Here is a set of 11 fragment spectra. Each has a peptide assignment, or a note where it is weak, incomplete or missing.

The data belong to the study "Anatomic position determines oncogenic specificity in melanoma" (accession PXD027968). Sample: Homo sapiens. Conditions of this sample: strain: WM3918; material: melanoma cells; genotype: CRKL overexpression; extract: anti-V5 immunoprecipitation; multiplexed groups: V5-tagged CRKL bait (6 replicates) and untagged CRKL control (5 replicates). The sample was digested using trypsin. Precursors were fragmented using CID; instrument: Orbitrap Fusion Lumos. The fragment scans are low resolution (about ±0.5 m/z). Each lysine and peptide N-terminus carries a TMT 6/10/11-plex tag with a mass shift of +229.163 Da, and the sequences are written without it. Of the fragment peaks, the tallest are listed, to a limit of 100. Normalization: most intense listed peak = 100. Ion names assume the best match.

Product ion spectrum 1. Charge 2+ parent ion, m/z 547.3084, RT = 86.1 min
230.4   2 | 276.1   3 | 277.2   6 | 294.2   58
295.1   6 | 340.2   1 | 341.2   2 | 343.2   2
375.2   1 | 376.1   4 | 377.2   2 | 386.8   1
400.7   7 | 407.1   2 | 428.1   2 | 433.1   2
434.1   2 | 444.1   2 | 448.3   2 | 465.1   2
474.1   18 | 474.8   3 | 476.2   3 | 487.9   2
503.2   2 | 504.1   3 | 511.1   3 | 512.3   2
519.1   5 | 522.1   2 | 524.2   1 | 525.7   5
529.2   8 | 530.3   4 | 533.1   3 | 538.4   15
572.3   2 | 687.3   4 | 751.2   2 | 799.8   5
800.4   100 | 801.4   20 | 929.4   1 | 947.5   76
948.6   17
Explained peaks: 294.2 = y2 +FQ | 751.2 = y6 | 343.2 = b1 +I | 572.3 = b3 +TQ | 687.3 = b4 +D | 800.4 = b5 +I | 947.5 = b6 +F | 276.1 = y2-H2O | 277.2 = y2-NH3 | 504.1 = y4-H2O | 538.4 = p-H2O++ | 801.4 = b5 M+1 | 948.6 = b6 M+1
Proposed sequence: ITQDIFQ
ID confidence: secure, 99%

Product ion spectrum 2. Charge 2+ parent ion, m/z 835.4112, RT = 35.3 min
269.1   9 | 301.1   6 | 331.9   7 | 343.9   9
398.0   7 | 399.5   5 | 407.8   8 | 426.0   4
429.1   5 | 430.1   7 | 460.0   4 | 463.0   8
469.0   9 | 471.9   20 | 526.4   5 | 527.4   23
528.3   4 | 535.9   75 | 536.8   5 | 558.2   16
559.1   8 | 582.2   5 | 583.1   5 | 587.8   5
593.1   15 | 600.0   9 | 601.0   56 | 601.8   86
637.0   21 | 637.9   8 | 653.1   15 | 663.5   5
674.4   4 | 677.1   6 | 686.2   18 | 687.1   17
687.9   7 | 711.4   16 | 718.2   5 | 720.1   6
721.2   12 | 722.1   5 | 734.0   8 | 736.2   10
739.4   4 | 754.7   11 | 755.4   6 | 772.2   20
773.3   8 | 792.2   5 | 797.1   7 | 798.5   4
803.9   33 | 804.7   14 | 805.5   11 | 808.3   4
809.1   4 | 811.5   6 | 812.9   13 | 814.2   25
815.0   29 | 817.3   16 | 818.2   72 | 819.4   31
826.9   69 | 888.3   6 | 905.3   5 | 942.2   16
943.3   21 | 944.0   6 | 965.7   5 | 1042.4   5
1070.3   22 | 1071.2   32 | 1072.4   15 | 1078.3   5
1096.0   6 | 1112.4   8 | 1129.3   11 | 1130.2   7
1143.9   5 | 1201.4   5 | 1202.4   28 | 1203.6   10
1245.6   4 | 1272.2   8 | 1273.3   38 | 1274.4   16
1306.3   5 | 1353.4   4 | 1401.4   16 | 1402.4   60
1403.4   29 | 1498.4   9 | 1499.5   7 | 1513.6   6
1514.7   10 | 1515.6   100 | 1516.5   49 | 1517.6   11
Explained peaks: 269.1 = y2 +LH | 398.0 = y3 +E | 469.0 = y4 +A | 600.0 = y5 +M | 1112.4 = y9 | 301.1 = b1 +A | 429.1 = b2 +Q | 558.2 = b3 +E | 686.2 = b4 +Q | 814.2 = b5 +Q | 942.2 = b6 +Q | 1070.3 = b7 +Q | 1201.4 = b8 +M | 1401.4 = b10 +AE | 1514.7 = b11 +L | 582.2 = y5-H2O | 1042.4 = a7
Proposed sequence: AQEQQQQMAELH
ID confidence: probable, 90%

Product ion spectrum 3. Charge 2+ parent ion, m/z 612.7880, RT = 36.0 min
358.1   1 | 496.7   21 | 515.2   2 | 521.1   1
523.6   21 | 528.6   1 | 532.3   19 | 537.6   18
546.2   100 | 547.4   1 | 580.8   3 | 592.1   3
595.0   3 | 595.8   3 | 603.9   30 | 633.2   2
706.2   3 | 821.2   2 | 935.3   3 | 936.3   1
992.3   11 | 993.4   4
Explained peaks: 358.1 = b1 +Q | 521.1 = b2 +Y | 592.1 = b3 +A | 706.2 = b4 +N | 821.2 = b5 +D | 935.3 = b6 +N | 992.3 = b7 +G | 603.9 = p-H2O++ | 936.3 = b6 M+1 | 993.4 = b7 M+1
Proposed sequence: QYANDNGVD
ID confidence: secure, 98%

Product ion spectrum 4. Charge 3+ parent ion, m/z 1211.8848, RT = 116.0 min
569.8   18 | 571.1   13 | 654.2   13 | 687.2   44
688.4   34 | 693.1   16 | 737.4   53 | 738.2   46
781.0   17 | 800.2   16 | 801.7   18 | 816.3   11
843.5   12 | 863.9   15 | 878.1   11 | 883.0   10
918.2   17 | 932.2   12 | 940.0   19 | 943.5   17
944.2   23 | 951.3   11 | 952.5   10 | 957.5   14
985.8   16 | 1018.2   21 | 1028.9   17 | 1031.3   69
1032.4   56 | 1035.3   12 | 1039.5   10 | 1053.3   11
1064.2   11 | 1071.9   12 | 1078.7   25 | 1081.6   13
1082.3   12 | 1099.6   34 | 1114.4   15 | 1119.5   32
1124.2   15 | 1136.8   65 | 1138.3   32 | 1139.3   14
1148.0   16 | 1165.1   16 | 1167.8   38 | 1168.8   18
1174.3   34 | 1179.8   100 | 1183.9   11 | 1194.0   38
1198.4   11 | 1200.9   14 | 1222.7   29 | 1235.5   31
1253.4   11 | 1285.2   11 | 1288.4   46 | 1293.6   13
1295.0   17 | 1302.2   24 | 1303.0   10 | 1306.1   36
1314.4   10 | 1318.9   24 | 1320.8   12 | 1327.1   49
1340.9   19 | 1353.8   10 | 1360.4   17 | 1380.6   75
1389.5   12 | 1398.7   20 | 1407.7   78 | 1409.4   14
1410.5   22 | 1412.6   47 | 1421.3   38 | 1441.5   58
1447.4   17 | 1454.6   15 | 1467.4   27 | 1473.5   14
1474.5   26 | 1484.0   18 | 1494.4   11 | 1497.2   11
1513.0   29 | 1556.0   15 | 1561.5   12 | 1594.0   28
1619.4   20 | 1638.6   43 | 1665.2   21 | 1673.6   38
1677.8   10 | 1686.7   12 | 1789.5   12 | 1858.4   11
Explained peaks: 687.2 = y6 | 800.2 = y7 +I | 944.2 = y9 +GS | 1138.3 = y11 +PP | 569.8 = y11++ | 737.4 = y14++ +PAS(ph) | 781.0 = y15++ +S | 918.2 = y18++ +SST | 1114.4 = y21++ +FMN | 1302.2 = y24++ +PYD | 932.2 = b6 | 1031.3 = b7 +V | 1165.1 = b19++ | 1473.5 = y14 or y27++ | 1032.4 = b7 M+1 | 1139.3 = y11 M+1
Proposed sequence: LEESPFVPYDFMNSSTSPAS(ph)PPGSIGDGWPR
ID confidence: probable, 85%
Other candidates: another sequence or form (outside chance, 15%)

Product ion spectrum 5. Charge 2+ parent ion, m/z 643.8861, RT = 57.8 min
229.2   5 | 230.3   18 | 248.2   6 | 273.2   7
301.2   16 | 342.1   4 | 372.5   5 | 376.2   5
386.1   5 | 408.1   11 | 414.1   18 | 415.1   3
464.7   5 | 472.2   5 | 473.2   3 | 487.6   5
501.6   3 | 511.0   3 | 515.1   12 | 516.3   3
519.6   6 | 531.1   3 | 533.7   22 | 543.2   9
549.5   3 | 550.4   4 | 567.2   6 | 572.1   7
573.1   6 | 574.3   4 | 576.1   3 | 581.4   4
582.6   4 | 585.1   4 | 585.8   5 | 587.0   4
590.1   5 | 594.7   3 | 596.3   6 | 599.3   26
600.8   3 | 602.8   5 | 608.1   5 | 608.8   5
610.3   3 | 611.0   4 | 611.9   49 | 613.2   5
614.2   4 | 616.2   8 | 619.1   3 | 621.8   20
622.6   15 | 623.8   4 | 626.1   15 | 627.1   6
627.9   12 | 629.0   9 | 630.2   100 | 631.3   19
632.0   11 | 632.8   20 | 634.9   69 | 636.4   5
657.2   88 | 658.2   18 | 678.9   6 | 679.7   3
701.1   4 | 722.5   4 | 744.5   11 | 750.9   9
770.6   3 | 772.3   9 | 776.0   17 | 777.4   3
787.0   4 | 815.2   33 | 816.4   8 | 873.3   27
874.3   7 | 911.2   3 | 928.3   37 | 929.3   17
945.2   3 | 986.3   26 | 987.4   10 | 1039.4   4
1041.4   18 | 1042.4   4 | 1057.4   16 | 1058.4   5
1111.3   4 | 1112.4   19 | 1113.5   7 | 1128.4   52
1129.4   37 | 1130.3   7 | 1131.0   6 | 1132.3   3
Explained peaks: 472.2 = y4 | 543.2 = y5 +A | 657.2 = y6 +N | 772.3 = y7 +D | 873.3 = y8 +T | 986.3 = y9 +L | 301.2 = b1 +A | 414.1 = b2 +L | 515.1 = b3 +T | 630.2 = b4 +D | 815.2 = b6 +NA | 928.3 = b7 +L | 1041.4 = b8 +I | 1112.4 = b9 +A | 342.1 = y3-NH3 | 386.1 = a2 | 634.9 = p-H2O++ | 415.1 = b2 M+1 | 631.3 = b4 M+1 | 658.2 = y6 M+1 | 816.4 = b6 M+1 | 874.3 = y8 M+1 | 929.3 = b7 M+1 | 987.4 = y9 M+1 | 1042.4 = b8 M+1 | 1113.5 = b9 M+1
Proposed sequence: ALTDNALIAR
ID confidence: secure, 99%

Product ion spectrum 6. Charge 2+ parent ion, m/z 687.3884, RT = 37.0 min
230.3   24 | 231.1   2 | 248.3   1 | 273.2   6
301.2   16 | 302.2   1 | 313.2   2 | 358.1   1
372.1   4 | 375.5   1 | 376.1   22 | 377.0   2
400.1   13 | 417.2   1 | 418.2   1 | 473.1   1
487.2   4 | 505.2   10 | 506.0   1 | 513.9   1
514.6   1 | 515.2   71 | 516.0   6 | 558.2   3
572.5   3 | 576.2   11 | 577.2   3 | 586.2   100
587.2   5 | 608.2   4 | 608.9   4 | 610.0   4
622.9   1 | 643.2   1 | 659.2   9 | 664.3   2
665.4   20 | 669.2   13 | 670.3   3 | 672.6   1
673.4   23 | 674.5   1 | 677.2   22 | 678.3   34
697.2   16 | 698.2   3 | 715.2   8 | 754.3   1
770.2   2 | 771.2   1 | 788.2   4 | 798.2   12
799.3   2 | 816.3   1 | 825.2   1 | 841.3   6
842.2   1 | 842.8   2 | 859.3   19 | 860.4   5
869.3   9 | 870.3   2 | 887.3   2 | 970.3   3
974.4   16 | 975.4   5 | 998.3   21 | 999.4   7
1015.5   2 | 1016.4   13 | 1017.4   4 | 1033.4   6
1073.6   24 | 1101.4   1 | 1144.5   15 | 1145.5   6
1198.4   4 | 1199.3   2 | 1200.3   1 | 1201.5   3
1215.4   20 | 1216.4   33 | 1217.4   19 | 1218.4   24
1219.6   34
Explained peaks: 376.1 = y1 +K | 505.2 = y2 +E | 576.2 = y3 +A | 677.2 = y4 +T | 788.2 = y5 +E(-h2o) | 859.3 = y6 +A | 974.4 = y7 +D | 1073.6 = y8 +V | 301.2 = b1 +A | 400.1 = b2 +V | 515.2 = b3 +D | 586.2 = b4 +A | 697.2 = b5 +E(-h2o) | 798.2 = b6 +T | 869.3 = b7 +A | 998.3 = b8 +E | 659.2 = y4-H2O | 273.2 = a1 | 372.1 = a2 | 669.2 = a5 | 970.3 = a8 | 678.3 = p-H2O++ | 377.0 = y1 M+1 | 506.0 = y2 M+1 | 516.0 = b3 M+1 | 577.2 = y3 M+1 | 587.2 = b4 M+1 | 698.2 = b5 M+1 | 799.3 = b6 M+1 | 860.4 = y6 M+1 | 870.3 = b7 M+1 | 975.4 = y7 M+1 | 999.4 = b8 M+1
Proposed sequence: AVDAE(-h2o)TAEK
ID confidence: uncertain, 50%
Other candidates: AVDAETAE(-h2o)K (outside chance, 20%); AVDAET(-h2o)AEK (outside chance, 15%)
The doubt is over which residue is modified.

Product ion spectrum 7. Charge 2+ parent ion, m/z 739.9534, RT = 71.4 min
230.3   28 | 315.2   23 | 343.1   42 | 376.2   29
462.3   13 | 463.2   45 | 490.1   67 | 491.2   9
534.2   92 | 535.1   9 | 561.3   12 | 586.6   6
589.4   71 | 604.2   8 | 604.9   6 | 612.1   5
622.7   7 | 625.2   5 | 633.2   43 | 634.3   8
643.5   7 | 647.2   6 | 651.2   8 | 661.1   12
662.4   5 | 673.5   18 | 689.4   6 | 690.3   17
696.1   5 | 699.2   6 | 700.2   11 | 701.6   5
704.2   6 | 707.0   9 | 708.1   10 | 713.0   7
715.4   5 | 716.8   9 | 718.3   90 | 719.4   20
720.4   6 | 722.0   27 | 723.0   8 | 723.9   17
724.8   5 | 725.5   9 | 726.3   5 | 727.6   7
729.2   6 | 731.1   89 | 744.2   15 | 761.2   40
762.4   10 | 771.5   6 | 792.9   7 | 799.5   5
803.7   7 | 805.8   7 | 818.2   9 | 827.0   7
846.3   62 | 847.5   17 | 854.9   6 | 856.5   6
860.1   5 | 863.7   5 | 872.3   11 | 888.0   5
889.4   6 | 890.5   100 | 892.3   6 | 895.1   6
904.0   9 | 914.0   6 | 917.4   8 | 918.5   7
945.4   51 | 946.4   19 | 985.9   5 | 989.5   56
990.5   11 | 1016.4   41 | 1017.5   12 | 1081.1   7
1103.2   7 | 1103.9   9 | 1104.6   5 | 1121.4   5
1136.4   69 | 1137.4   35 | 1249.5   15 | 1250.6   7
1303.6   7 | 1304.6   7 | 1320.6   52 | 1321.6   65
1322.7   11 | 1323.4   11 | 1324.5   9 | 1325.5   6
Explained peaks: 376.2 = y1 +K | 463.2 = y2 +S | 534.2 = y3 +A | 633.2 = y4 +V | 761.2 = y5 +Q | 890.5 = y6 +E | 989.5 = y7 +V | 1136.4 = y8 +F | 343.1 = b1 +L | 490.1 = b2 +F | 589.4 = b3 +V | 718.3 = b4 +E | 846.3 = b5 +Q | 945.4 = b6 +V | 1016.4 = b7 +A | 872.3 = y6-H2O | 700.2 = b4-H2O | 315.2 = a1 | 462.3 = a2 | 561.3 = a3 | 690.3 = a4 | 917.4 = a6 | 731.1 = p-H2O++ | 491.2 = b2 M+1 | 535.1 = y3 M+1 | 634.3 = y4 M+1 | 719.4 = b4 M+1 | 762.4 = y5 M+1 | 847.5 = b5 M+1 | 946.4 = b6 M+1 | 990.5 = y7 M+1 | 1017.5 = b7 M+1 | 1137.4 = y8 M+1
Proposed sequence: LFVEQVASK
ID confidence: secure, 99%

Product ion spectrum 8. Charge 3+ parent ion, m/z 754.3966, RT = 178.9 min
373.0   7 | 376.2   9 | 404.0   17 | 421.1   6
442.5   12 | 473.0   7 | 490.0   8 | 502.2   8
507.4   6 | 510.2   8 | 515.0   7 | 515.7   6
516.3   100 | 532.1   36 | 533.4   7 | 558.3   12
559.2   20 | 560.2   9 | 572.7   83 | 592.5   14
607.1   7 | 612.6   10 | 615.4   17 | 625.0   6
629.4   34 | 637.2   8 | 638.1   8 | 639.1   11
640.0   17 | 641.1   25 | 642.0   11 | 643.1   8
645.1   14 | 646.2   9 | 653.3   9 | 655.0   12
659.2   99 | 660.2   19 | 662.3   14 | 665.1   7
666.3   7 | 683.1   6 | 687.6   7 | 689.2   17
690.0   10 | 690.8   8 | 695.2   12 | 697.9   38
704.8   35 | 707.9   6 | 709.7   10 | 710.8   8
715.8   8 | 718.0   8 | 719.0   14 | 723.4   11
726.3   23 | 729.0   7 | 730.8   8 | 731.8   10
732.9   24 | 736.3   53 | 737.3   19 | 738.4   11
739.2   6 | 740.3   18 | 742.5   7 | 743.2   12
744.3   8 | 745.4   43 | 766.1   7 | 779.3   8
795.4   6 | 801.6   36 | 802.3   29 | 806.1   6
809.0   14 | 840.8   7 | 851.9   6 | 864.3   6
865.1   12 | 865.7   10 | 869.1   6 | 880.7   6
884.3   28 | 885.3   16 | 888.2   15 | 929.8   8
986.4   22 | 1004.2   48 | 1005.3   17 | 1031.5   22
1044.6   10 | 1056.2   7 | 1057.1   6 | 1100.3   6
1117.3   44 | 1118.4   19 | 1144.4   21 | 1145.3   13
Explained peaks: 404.0 = y3 +NDR | 532.1 = y4 +Q | 645.1 = y5 +I | 1004.2 = y8 +DD(-h2o)F | 1117.3 = y9 +L | 559.2 = y9++ | 689.2 = y11++ +FI | 801.6 = y13++ +PQ | 659.2 = b4 | 884.3 = b6 +PQ | 516.3 = b7++ +F | 1144.4 = b8 +I | 572.7 = b8++ | 629.4 = b9++ +L | 986.4 = b15++ | 515.0 = y4-NH3 | 1100.3 = y9-NH3 | 660.2 = b4 M+1 | 885.3 = b6 M+1 | 1005.3 = y8 M+1 | 1118.4 = y9 M+1 | 1145.3 = b8 M+1
Proposed sequence: TTQVPQFILDD(-h2o)FIQNDR
ID confidence: uncertain, 45%
Other candidates: TTQVPQFILD(-h2o)DFIQNDR (uncertain, 45%); another sequence or form (outside chance, 10%)
The doubt is over which residue is modified.

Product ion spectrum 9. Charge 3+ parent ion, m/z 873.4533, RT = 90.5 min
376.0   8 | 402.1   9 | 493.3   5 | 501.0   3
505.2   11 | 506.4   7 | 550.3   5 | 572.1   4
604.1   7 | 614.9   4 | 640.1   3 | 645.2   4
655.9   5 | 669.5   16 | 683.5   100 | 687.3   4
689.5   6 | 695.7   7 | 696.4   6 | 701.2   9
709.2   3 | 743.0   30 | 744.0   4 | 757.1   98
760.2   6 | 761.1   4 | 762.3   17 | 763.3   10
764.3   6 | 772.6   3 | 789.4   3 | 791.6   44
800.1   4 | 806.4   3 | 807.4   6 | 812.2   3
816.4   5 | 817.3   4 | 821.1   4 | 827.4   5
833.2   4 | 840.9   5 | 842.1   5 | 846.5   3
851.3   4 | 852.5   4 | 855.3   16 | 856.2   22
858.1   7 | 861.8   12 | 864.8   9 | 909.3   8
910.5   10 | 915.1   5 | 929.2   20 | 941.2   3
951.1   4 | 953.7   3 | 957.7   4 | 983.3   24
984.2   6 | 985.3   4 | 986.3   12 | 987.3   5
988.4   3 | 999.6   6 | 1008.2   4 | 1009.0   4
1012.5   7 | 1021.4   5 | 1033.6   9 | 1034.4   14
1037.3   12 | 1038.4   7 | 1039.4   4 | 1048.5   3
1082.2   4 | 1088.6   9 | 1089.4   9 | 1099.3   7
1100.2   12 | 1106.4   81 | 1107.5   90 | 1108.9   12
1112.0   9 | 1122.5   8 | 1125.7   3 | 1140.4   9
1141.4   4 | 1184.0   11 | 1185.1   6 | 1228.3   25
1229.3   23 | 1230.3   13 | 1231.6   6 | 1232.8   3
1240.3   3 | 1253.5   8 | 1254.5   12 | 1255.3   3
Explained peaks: 376.0 = y1 +K | 505.2 = y2 +E | 604.1 = y3 +V | 762.3 = y5 +GT | 909.3 = y6 +F | 1037.3 = y7 +Q | 1106.4 = y8 +S(-h2o) | 1253.5 = y9 +F | 1108.9 = y18++ | 402.1 = b2 +GD | 572.1 = b4 +VA | 701.2 = b5 +E | 986.3 = b8 +GDL | 1099.3 = b9 +I | 1228.3 = b10 +E | 683.5 = b11++ +H | 757.1 = b12++ +F | 791.6 = b13++ +S(-h2o) | 929.2 = b15++ +QF | 1122.5 = b19++ | 855.3 = b14++ or b7-H2O | 763.3 = y5 M+1 | 987.3 = b8 M+1 | 1038.4 = y7 M+1 | 1229.3 = b10 M+1
Proposed sequence: GDVAEGDLIEHFS(-h2o)QFGTVEK
ID confidence: probable, 90%

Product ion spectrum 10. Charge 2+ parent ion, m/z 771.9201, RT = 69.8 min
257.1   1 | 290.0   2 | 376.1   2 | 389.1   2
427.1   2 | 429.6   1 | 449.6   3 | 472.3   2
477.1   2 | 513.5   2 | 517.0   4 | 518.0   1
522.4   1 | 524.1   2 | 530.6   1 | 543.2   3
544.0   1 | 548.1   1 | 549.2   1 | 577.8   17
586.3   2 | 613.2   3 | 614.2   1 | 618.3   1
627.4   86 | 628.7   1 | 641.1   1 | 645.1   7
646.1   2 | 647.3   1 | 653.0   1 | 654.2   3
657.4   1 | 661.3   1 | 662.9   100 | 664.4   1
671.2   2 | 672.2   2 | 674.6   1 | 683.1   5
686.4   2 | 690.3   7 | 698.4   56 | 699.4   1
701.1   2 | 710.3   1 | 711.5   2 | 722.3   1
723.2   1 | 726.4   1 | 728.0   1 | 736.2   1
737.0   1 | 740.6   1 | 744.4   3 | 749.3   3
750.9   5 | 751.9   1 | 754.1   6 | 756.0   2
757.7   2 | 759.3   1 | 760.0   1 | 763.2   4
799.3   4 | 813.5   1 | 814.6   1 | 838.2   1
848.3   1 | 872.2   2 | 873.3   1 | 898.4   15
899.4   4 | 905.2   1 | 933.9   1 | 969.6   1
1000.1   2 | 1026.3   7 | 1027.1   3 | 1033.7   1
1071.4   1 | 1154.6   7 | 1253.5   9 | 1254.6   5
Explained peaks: 290.0 = y3 +AAE | 517.0 = y5 +QV | 645.1 = y6 +Q | 744.4 = y7 +V | 543.2 = b3 +ELA | 799.3 = b5 +QQ | 898.4 = b6 +V | 1026.3 = b7 +Q | 1154.6 = b8 +Q | 1253.5 = b9 +V | 654.2 = b4-NH3 | 518.0 = y5 M+1 | 544.0 = b3 M+1 | 646.1 = y6 M+1 | 899.4 = b6 M+1 | 1027.1 = b7 M+1 | 1254.6 = b9 M+1
Proposed sequence: ELAQQVQQVAAE
ID confidence: secure, 99%

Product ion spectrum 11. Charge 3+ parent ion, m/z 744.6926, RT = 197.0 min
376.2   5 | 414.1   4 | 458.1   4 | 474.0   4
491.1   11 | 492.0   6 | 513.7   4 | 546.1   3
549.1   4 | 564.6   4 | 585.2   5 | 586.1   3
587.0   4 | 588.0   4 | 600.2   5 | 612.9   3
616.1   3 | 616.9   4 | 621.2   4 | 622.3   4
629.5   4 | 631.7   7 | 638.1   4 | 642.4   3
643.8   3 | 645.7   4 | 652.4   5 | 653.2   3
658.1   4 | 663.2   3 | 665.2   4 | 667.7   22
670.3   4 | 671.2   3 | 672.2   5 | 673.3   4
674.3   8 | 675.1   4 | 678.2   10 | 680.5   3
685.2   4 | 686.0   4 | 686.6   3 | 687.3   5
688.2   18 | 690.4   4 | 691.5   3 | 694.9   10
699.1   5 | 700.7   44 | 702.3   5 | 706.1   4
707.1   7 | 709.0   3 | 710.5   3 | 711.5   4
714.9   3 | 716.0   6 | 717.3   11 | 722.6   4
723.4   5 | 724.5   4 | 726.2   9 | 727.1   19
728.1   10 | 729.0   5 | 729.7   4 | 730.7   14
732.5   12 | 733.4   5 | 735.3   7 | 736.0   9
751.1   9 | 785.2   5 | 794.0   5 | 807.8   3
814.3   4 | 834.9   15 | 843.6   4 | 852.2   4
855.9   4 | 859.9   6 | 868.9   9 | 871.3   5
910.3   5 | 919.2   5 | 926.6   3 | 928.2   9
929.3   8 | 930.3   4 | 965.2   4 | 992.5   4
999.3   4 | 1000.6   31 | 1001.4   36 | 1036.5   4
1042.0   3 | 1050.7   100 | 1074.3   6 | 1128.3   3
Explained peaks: 546.1 = y5 | 491.1 = b3 +GFG | 638.1 = b4 +F | 999.3 = b7 +ITF | 1001.4 = b16++ | 1050.7 = b17++ +V | 834.9 = b13-H2O++ | 751.1 = b5 or b11++
Proposed sequence: GFGFITFEDEQSVDQAVN
ID confidence: probable, 85%
Other candidates: another sequence or form (outside chance, 15%)